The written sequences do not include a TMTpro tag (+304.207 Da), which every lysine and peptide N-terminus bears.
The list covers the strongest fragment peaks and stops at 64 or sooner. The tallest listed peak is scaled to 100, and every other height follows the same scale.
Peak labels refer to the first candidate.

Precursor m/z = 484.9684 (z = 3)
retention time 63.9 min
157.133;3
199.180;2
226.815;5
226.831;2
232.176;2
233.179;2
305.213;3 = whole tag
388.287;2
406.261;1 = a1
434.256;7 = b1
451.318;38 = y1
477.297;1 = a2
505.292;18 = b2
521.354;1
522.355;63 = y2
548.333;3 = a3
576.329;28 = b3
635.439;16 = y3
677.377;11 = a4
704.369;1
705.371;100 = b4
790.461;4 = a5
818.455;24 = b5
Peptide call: EAAEILAK
Conf.: secure
Could also be: none
Modified residues: only the fixed ones; Elemental formula: C53[13C]14H115N11[15N]4O19; Calculated mass: 1451.8845 Da; Matched intensity: 94%; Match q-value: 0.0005; Observed mass: 1451.883 Da

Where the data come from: enzyme=trypsin. The instrument used was Orbitrap Fusion Lumos.